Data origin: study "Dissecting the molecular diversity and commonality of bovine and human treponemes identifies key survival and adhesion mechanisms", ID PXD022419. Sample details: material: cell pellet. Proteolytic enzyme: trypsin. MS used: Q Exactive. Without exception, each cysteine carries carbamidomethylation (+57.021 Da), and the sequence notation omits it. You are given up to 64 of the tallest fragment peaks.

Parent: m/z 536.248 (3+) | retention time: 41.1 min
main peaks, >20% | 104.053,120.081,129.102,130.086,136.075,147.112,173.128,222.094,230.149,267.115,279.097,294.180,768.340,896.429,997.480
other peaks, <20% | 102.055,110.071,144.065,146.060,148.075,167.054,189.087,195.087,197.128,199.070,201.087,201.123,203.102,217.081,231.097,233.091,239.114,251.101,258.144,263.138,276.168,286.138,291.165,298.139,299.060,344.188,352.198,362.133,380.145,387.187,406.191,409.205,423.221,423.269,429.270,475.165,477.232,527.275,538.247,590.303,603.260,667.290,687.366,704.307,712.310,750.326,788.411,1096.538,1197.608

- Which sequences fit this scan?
  #1 MYDTVTKTEEDFK [almost certain]

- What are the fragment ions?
  147.112 [y1], 294.180 [y2], 409.205 [y3], 538.247 [y4], 667.290 [y5], 768.340 [y6], 896.429 [y7], 997.480 [y8], 1096.538 [y9], 1197.608 [y10], 129.102 [y1-18], 130.086 [y1-17], 276.168 [y2-18], 750.326 [y6-18], 590.303 [y10-18^2+], 267.115 [a2], 173.128 [internal-TV-28], 189.087 [internal-DT-28], 199.070 [internal-DT-18], 201.123 [internal-TV], 203.102 [internal-TE-28], 217.081 [internal-DT], 230.149 [internal-TK], 231.097 [internal-TE], 251.101 [internal-YD-28], 279.097 [internal-YD], 362.133 [internal-YDT-18], 380.145 [internal-YDT], 475.165 [internal-TEED], 102.055 [imm(E)], 104.053 [imm(M)], 120.081 [imm(F)], 136.075 [imm(Y)]

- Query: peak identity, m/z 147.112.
  mz=147.112; ion=y1; description=the last residue (K), charge 1+